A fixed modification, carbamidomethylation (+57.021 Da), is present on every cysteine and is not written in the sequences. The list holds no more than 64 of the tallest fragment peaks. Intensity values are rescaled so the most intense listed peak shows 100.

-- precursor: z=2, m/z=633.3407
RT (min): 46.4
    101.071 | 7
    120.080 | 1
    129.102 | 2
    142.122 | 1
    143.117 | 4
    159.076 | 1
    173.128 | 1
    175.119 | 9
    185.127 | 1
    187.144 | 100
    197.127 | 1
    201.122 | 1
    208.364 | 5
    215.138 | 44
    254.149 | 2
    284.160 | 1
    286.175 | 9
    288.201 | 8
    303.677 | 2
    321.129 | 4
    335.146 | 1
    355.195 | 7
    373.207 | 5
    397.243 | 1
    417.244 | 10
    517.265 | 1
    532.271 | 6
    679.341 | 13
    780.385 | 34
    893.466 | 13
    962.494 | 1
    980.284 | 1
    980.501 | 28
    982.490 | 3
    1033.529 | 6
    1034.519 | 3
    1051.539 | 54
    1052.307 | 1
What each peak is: 120.080 = imm F, 159.076 = internal AS, 173.128 = internal SL-CO, 175.119 = y1, 185.127 = internal LA, 187.144 = a2, 197.127 = b2-H2O, 201.122 = internal SL, 215.138 = b2, 286.175 = b3, 288.201 = y2, 355.195 = b4-H2O, 373.207 = b4, 417.244 = y3, 517.265 = y9-H2O^2, 532.271 = y4, 679.341 = y5, 780.385 = y6, 893.466 = y7, 962.494 = y8-H2O, 980.501 = y8, 1033.529 = y9-H2O, 1034.519 = y9-NH3, 1051.539 = y9
Proposed peptide: TLASLTFDELR
Certainty: high
Mods: none; Precursor mass error: +0.4 ppm; Matched intensity: 91%; Bonds covered: 9 of 10; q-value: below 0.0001; Protein: Carbamoyl phosphate synthase large chain (carB, A0AA89CJY6); Protein positions: 482-492; Observed mass: 1264.667 Da; Order taken from the database: T1-L2

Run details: Sample organism: Burkholderia sp. H5.7(2011). Experimental condition: strain: SRS-46; genome: SAMN08567954; material: cells; treatment: uranyl nitrate; dose: 1000 µM uranium; time: 1 day; medium: 4 M medium with 0.04% yeast extract. Protease: trypsin. Mass spectrometer: Q Exactive.